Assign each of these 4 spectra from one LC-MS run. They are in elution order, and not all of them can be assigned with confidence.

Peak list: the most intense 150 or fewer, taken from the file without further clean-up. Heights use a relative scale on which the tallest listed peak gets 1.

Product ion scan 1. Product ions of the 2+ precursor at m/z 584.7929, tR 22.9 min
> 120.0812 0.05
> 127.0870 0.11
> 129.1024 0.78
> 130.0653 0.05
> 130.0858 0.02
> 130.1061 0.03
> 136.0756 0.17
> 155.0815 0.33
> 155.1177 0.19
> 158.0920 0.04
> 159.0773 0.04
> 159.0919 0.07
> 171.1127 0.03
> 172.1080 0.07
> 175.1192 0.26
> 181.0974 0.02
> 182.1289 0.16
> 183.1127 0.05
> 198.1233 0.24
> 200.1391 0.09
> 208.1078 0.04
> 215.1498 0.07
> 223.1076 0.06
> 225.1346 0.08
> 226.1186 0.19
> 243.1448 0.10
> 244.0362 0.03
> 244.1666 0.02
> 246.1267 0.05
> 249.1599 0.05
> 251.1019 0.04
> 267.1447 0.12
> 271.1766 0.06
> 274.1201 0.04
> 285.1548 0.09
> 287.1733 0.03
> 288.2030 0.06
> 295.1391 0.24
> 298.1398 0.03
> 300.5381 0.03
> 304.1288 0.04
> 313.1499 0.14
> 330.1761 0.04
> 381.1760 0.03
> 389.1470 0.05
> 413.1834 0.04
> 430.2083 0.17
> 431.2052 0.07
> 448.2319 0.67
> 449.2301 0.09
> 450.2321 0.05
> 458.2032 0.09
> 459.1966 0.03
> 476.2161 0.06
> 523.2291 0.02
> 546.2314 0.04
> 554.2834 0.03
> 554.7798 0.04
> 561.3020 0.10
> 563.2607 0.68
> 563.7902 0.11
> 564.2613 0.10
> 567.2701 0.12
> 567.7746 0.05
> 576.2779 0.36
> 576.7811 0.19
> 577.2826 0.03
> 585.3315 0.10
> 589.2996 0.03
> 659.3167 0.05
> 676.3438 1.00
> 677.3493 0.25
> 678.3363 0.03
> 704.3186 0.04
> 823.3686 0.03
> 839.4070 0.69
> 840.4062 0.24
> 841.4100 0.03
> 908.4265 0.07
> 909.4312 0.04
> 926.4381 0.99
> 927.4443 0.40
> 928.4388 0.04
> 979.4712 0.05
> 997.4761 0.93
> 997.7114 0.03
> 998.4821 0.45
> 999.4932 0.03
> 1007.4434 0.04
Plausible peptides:
1. (+43.01)-KASYLDC(+57.02)IR [good]
Modified residues: carbamylation on the N-terminus and carbamidomethylation on C7
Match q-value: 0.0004
Order taken from the database: none
Labelled peaks: 136.08 -> immonium Y, 158.09 -> y1-NH3, 159.08 -> AS internal, 172.11 -> b1, 175.12 -> y1, 215.15 -> a2, 223.11 -> SY-CO internal, 225.13 -> b2-H2O, 226.12 -> b2-NH3, 243.14 -> b2, 246.13 -> C(+57.02)I-CO internal, 251.10 -> SY internal, 271.18 -> y2-NH3, 274.12 -> C(+57.02)I internal, 288.20 -> y2, 313.15 -> b3-NH3, 330.18 -> b3, 389.15 -> LDC(+57.02) internal, 431.21 -> y3-NH3, 448.23 -> y3, 476.22 -> b4-NH3, 546.23 -> y4-NH3, 563.26 -> y4, 564.26 -> y4 13C, 576.28 -> p-NH3^2, 576.78 -> p-NH3^2 13C, 577.28 -> p-NH3^2 13C2, 589.30 -> b5-NH3, 659.32 -> y5-NH3, 676.34 -> y5, 677.35 -> y5 13C, 704.32 -> b6-NH3, 839.41 -> y6, 840.41 -> y6 13C, 841.41 -> y6 13C2, 908.43 -> y7-H2O, 909.43 -> y7-H2O 13C, 926.44 -> y7, 927.44 -> y7 13C, 979.47 -> y8-H2O, 997.48 -> y8, 998.48 -> y8 13C, 999.49 -> y8 13C2

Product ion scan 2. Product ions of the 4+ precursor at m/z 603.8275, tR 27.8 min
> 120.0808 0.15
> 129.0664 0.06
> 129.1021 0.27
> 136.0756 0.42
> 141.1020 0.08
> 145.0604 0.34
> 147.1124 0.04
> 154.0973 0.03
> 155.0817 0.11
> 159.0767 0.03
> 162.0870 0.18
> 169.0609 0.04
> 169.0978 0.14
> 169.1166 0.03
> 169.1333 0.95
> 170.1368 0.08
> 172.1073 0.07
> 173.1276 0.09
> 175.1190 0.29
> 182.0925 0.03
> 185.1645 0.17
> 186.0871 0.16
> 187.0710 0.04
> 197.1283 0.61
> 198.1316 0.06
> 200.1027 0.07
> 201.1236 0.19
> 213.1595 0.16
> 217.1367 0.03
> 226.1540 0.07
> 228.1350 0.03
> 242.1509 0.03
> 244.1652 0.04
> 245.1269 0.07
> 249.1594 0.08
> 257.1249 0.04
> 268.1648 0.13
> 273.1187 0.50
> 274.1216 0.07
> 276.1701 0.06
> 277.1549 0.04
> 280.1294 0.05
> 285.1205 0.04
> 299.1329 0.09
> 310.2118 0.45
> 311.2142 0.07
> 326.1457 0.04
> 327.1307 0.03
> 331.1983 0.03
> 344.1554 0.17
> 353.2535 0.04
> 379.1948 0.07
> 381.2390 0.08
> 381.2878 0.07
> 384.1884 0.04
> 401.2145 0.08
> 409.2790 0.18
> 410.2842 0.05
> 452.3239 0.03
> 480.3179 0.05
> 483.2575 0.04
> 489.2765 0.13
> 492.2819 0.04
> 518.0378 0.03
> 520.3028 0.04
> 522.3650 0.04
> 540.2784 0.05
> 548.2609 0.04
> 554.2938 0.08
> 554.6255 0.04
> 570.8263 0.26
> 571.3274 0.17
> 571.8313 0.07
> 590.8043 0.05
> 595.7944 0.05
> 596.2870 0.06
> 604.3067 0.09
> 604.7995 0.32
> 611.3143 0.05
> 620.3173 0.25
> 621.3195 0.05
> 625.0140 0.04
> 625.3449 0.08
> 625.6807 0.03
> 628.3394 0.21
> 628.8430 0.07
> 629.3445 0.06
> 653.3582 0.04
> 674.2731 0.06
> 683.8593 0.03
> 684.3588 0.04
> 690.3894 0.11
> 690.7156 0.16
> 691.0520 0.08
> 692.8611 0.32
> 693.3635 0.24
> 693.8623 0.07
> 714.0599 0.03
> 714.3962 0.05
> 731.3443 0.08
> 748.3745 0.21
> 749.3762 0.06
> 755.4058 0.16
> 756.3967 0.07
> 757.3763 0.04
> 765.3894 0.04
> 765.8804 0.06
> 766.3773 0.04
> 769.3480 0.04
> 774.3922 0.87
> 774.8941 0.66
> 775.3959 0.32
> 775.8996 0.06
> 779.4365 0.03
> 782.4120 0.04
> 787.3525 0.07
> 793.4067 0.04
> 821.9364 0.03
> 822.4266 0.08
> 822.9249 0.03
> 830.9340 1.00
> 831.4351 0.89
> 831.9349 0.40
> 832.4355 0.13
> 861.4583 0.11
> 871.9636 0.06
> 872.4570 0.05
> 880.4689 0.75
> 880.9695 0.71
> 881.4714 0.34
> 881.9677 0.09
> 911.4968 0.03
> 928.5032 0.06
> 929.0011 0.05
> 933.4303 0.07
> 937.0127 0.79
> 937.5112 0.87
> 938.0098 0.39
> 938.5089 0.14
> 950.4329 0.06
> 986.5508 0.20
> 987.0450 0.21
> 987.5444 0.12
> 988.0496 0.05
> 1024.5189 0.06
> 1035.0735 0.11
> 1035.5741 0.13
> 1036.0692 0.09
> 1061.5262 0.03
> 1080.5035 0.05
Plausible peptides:
1. SGQAPVLVIYEDSKR(+14.02)PSGIPER [speculative]
2. SGQAPVLVIYEDSK(+14.02)RPSGIPER [speculative]
3. SGQAPVLVIYED(+14.02)SKRPSGIPER [speculative]
Too few site-determining ions to place the modification firmly.
Labelled peaks, assuming the first: 136.08 -> immonium Y, 141.10 -> AP-CO internal, 145.06 -> b2, 169.10 -> AP internal, 169.13 -> PV-CO internal, 170.14 -> PV-CO internal 13C, 172.11 -> QA-CO internal, 175.12 -> y1, 185.16 -> VL-CO internal, 186.09 -> GQ internal, 197.13 -> PV internal, 198.13 -> PV internal 13C, 200.10 -> QA internal, 213.16 -> VL internal, 245.13 -> a3, 257.12 -> GQA internal, 268.16 -> APV internal, 273.12 -> b3, 274.12 -> b3 13C, 277.15 -> y5-H2O^2, 310.21 -> PVL internal, 311.21 -> PVL internal 13C, 326.15 -> b4-H2O, 327.13 -> b4-NH3, 344.16 -> b4, 384.19 -> y3-NH3, 401.21 -> y3, 409.28 -> PVLV internal, 410.28 -> PVLV internal 13C, 522.37 -> PVLVI internal, 540.28 -> b6, 554.29 -> y14^3, 554.63 -> y14^3 13C, 570.83 -> y10^2, 571.33 -> y10^2 13C, 571.83 -> y10^2 13C2, 625.01 -> y16^3, 625.34 -> y16^3 13C, 625.68 -> y16^3 13C2, 628.34 -> y11^2, 628.84 -> y11^2 13C, 629.34 -> y11^2 13C2, 653.36 -> b7, 683.86 -> y12-H2O^2, 684.36 -> y12-H2O^2 13C, 690.39 -> y18^3, 692.86 -> y12^2, 693.36 -> y12^2 13C, 693.86 -> y12^2 13C2, 714.06 -> y19^3, 714.40 -> y19^3 13C, 755.41 -> y7, 765.39 -> y13-H2O^2, 765.88 -> y13-NH3^2, 766.38 -> y13-NH3^2 13C, 774.39 -> y13^2, 774.89 -> y13^2 13C, 775.40 -> y13^2 13C2, 775.90 -> y13^2 13C3, 821.94 -> y14-H2O^2, 822.43 -> y14-NH3^2, 822.92 -> y14-NH3^2 13C, 830.93 -> y14^2, 831.44 -> y14^2 13C, 831.93 -> y14^2 13C2, 832.44 -> y14^2 13C3, 871.96 -> y15-NH3^2, 880.47 -> y15^2, 880.97 -> y15^2 13C, 881.47 -> y15^2 13C2, 881.97 -> y15^2 13C3, 928.50 -> y16-NH3^2, 929.00 -> y16-NH3^2 13C, 937.01 -> y16^2, 937.51 -> y16^2 13C, 938.01 -> y16^2 13C2, 938.51 -> y16^2 13C3, 986.55 -> y17^2, 987.05 -> y17^2 13C, 987.54 -> y17^2 13C2, 988.05 -> y17^2 13C3, 1035.07 -> y18^2, 1035.57 -> y18^2 13C, 1036.07 -> y18^2 13C2

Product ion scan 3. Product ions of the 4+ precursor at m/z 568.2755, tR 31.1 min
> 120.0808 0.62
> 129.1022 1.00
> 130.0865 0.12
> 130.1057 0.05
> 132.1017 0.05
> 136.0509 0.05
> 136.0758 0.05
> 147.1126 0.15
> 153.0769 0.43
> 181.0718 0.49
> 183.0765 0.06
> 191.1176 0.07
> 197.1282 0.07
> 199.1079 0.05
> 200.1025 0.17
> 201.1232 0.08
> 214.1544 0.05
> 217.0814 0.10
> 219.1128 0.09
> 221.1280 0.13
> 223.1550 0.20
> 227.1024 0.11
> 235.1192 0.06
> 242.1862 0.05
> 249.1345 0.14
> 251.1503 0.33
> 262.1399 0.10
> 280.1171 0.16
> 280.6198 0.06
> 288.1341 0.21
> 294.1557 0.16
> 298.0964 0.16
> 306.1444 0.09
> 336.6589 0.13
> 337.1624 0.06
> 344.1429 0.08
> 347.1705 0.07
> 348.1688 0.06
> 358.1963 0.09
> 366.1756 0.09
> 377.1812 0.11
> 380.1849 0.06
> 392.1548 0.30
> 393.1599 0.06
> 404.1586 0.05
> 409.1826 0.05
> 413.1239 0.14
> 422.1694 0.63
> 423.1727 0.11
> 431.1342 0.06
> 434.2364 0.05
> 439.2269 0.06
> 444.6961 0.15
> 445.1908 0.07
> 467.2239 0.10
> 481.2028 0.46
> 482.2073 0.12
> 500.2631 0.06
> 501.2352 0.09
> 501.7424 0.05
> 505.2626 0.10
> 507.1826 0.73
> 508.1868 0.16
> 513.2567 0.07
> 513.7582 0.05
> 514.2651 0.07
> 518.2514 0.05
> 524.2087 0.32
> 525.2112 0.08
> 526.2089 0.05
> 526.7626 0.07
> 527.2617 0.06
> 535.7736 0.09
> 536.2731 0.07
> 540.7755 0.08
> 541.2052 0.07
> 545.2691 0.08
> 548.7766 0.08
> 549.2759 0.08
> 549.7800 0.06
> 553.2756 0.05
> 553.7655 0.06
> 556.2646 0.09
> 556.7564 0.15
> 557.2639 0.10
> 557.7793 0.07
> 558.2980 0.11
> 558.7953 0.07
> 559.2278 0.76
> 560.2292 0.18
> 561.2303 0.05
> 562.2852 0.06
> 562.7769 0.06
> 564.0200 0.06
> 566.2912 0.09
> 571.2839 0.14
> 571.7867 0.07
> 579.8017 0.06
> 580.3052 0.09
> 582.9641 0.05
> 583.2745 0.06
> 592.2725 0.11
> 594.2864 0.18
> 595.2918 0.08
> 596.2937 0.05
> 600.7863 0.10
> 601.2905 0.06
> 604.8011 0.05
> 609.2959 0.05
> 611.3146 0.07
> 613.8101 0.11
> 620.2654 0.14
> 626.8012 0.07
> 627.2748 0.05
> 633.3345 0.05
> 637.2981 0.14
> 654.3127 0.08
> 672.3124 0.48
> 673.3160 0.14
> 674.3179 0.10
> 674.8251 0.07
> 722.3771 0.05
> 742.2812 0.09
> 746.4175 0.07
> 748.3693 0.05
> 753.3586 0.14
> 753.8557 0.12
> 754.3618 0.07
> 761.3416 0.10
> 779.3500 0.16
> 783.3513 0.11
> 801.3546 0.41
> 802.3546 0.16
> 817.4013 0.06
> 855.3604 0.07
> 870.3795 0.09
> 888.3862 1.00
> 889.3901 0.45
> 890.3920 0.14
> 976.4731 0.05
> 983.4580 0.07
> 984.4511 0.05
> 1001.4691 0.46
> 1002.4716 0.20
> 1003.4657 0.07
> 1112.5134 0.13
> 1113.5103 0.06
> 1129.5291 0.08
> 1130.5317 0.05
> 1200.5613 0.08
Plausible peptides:
1. (+43.01)-HLDDLKGTFAQLSELHC(+57.02)DK [fair]
Labelled peaks: 120.08 -> immonium F, 129.10 -> y1-H2O, 130.09 -> y1-NH3, 130.11 -> y1-H2O 13C, 147.11 -> y1, 153.08 -> a1, 181.07 -> b1, 191.12 -> FA-CO internal, 200.10 -> AQ internal, 201.12 -> LS internal, 217.08 -> SE internal, 219.11 -> FA internal, 223.16 -> LH-CO internal, 242.19 -> LK internal, 251.15 -> LH internal, 262.14 -> y2, 280.12 -> y4^2, 280.62 -> y4^2 13C, 288.13 -> GTF-H2O internal, 294.16 -> b2, 298.10 -> HC(+57.02) internal, 306.14 -> GTF internal, 336.66 -> y5^2, 337.16 -> y5^2 13C, 344.14 -> LDD internal, 347.17 -> FAQ internal, 377.18 -> y9^3, 404.16 -> y3-H2O, 409.18 -> b3, 413.12 -> HC(+57.02)D internal, 422.17 -> y3, 423.17 -> y3 13C, 434.24 -> KGTF internal, 444.70 -> y7^2, 467.22 -> SELH internal, 501.24 -> y8^2, 524.21 -> b4, 525.21 -> b4 13C, 526.21 -> LHC(+57.02)D internal, 526.76 -> b9-H2O^2, 527.26 -> b9-H2O^2 13C, 545.27 -> y14^3, 556.26 -> y9-H2O^2, 556.76 -> y9-NH3^2, 559.23 -> y4, 560.23 -> y4 13C, 561.23 -> y4 13C2, 562.78 -> b10-NH3^2, 564.02 -> p-NH3^4, 571.28 -> b10^2, 571.79 -> b10^2 13C, 582.96 -> y15^3, 592.27 -> y10-NH3^2, 600.79 -> y10^2, 601.29 -> y10^2 13C, 609.30 -> a5, 626.80 -> b11-NH3^2, 637.30 -> b5, 672.31 -> y5, 673.32 -> y5 13C, 674.32 -> y5 13C2, 753.36 -> y13^2, 753.86 -> y13^2 13C, 754.36 -> y13^2 13C2, 783.35 -> y6-H2O, 801.35 -> y6, 802.35 -> y6 13C, 817.40 -> y14^2, 870.38 -> y7-H2O, 888.39 -> y7, 889.39 -> y7 13C, 890.39 -> y7 13C2, 983.46 -> y8-H2O, 1001.47 -> y8, 1002.47 -> y8 13C, 1129.53 -> y9, 1130.53 -> y9 13C, 1200.56 -> y10

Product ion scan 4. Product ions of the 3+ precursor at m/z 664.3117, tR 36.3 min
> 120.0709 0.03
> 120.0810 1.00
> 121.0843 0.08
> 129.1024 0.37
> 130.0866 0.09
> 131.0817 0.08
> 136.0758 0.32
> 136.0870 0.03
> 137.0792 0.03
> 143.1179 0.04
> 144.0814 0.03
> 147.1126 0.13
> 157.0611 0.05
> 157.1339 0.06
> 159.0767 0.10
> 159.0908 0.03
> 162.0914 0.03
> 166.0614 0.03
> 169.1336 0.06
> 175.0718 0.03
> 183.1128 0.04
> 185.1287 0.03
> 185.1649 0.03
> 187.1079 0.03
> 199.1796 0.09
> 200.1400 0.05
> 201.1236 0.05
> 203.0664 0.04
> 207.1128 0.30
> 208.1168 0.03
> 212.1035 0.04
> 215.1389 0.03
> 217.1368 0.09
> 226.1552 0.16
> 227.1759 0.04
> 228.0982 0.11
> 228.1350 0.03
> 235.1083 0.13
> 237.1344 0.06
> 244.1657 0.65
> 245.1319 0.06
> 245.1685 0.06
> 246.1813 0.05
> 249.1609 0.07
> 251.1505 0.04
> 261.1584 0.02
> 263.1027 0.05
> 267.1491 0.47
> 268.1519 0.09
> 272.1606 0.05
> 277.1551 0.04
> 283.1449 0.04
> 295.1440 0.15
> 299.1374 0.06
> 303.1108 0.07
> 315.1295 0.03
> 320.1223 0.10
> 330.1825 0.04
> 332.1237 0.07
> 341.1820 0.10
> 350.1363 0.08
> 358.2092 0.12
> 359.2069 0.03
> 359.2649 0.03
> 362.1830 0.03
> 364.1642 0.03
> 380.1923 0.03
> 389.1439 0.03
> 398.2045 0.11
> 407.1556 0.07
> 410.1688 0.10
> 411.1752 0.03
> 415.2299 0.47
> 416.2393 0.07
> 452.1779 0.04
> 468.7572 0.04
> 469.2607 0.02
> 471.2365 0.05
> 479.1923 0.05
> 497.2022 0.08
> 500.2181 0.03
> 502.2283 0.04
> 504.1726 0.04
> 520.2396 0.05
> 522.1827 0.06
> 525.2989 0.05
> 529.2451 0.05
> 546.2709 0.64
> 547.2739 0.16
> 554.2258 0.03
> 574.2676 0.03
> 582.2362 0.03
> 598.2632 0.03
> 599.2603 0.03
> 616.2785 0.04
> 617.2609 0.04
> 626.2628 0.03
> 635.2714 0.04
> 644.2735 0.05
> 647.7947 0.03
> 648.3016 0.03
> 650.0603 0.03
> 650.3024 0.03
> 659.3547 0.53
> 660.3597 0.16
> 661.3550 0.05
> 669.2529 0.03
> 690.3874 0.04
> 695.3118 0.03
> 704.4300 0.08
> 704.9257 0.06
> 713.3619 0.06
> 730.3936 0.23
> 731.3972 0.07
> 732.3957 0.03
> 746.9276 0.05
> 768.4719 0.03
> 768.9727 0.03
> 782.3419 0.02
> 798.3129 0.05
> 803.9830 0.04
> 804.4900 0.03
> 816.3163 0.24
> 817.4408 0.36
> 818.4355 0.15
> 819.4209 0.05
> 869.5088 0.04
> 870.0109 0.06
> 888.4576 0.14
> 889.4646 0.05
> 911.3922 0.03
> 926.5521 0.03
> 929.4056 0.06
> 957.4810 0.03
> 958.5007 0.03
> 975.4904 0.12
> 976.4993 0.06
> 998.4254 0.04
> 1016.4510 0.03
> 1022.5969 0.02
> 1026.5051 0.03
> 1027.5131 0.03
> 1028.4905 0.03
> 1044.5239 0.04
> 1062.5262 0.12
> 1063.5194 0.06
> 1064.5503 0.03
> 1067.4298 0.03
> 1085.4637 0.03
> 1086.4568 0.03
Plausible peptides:
1. FFDSFGN(+0.98)LSSASAIMGNPK [firm]
Modified residues: deamidation on N7
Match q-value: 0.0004
Order taken from the database: G6-N7, A11-S12
Labelled peaks: 120.08 -> immonium F, 121.08 -> immonium F 13C, 129.10 -> y1-H2O, 130.09 -> y1-NH3, 131.08 -> SA-CO internal, 147.11 -> y1, 157.06 -> SS-H2O internal, 157.13 -> AI-CO internal, 159.08 -> SA internal, 175.07 -> SS internal, 183.11 -> LS-H2O internal, 185.13 -> AI internal, 201.12 -> LS internal, 203.07 -> DS internal, 207.11 -> SF-CO internal, 208.12 -> SF-CO internal 13C, 212.10 -> NP internal, 217.14 -> IM-CO internal, 226.16 -> y2-H2O, 235.11 -> SF internal, 244.17 -> y2, 245.13 -> IM internal, 245.17 -> y2 13C, 263.10 -> FD internal, 267.15 -> a2, 268.15 -> a2 13C, 272.16 -> SAI internal, 295.14 -> b2, 303.11 -> MGN internal, 320.12 -> FGN(+0.98) internal, 330.18 -> y6^2, 332.12 -> FDS-H2O internal, 341.18 -> y3-NH3, 350.14 -> FDS internal, 358.21 -> y3, 398.20 -> y4-NH3, 407.16 -> DSFG internal, 410.17 -> b3, 411.18 -> b3 13C, 415.23 -> y4, 479.19 -> b4-H2O, 497.20 -> b4, 529.25 -> y5-NH3, 546.27 -> y5, 547.27 -> y5 13C, 616.28 -> a5, 626.26 -> b5-H2O, 644.27 -> b5, 659.35 -> y6, 660.36 -> y6 13C, 713.36 -> y7-NH3, 730.39 -> y7, 731.40 -> y7 13C, 732.40 -> y7 13C2, 798.31 -> b7-H2O, 816.32 -> b7, 888.46 -> y9, 889.46 -> y9 13C, 911.39 -> b8-H2O, 929.41 -> b8, 957.48 -> y10-H2O, 975.49 -> y10, 976.50 -> y10 13C, 998.43 -> b9-H2O, 1044.52 -> y11-H2O, 1062.53 -> y11, 1085.46 -> b10-H2O

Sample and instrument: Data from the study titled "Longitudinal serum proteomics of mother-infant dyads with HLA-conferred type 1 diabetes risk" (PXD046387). Sample species: Homo sapiens. Serum proteomes were profiled longitudinally in mother-infant dyads with HLA-conferred type 1 diabetes susceptibility, where infants were weaned to extensively hydrolyzed or regular infant formula. Maternal samples were taken in pregnancy, at delivery and postpartum, and infant samples from cord blood onward, to study feeding effects, dyad correlations and perinatal and age-related changes. Experimental condition: material: cord blood serum; clinical group: HLA-conferred type 1 diabetes risk; time: birth. The sample was digested using trypsin. Peptides were fragmented with HCD and the spectra were recorded on Q Exactive HF.